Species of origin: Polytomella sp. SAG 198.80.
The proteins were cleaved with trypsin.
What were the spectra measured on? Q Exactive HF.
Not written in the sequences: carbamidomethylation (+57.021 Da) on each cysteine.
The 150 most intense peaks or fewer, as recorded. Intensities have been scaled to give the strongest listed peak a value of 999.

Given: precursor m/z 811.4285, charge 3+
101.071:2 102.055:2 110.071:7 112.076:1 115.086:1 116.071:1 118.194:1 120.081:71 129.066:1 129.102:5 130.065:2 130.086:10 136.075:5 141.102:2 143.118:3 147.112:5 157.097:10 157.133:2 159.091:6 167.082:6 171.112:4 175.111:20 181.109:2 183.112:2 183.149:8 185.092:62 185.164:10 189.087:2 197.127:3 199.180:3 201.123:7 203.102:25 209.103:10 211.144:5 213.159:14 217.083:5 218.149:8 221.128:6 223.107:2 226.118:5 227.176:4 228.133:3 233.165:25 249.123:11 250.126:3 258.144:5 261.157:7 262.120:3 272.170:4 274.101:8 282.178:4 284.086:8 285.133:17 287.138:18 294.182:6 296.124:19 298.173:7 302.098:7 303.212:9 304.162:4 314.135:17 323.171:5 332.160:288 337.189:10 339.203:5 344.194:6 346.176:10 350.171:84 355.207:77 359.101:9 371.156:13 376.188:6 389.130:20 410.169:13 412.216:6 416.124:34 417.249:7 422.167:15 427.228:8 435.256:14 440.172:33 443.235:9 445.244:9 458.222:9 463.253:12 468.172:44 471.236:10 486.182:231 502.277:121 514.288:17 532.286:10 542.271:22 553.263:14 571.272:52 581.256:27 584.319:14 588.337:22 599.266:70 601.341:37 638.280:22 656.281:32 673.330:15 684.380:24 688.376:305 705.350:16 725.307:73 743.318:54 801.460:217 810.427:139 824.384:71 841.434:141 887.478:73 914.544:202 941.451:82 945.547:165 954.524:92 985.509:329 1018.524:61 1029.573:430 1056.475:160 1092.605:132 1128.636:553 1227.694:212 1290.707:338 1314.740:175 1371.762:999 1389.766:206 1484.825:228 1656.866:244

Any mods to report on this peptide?
No.

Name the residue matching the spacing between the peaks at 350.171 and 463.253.
Difference 113.082, in line with leucine or isoleucine (L/I) (residue mass 113.084).

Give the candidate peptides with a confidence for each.
TTFLPSEGDIGSVVDLLSVFHAK [confident, 99%]

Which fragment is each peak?
1371.762 y13, 1128.636 y10, 1029.573 y9, 985.509 y19++, 688.376 y6, 332.160 b3-H2O, 486.182 internal PSEGD, 1484.825 y14, 801.460 y7, 1227.694 y11, 914.544 y8, 1314.740 y12, 502.277 y4, 350.171 b3, 355.207 y3, 120.081 F immonium, 599.266 internal PSEGDI, 185.092 b2-H2O, 601.341 y5, 233.165 internal FL-CO, 203.102 b2, 175.111 a2, 389.130 internal SEGD, 296.124 internal PSE-H2O, 314.135 internal PSE, 285.133 internal FH, 435.256 a4, 584.319 y5-NH3, 371.156 internal PSEG, 463.253 b4, 249.123 internal TF, 209.103 internal HA, 130.086 y1-NH3, 471.236 internal SVFH, 445.244 b4-H2O, 274.101 internal SEG, 284.086 internal EGD-H2O, 218.149 y2, 183.149 internal LP-CO, 201.123 y2-NH3, 110.071 H immonium, 298.173 internal LPS, 302.098 internal EGD, 261.157 internal FL, 221.128 internal TF-CO, 258.144 internal IGS, 129.102 y1-H2O, 211.144 internal LP, 217.083 internal SE, 147.112 y1, 171.112 internal IG, 227.176 internal LL, 199.180 internal LL-CO, 143.118 internal IG-CO, 250.126 internal TF iso1, 181.109 internal HA-CO, 102.055 E immonium, 189.087 internal SE-CO

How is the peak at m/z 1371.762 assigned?
The ion y13 gives the peak at m/z 1371.762; it corresponds to the last 13 residues (GSVVDLLSVFHAK), charge 1+.

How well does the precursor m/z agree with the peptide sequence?
The theoretical value, m/z 811.4284, yields a relative error of +0.1 ppm.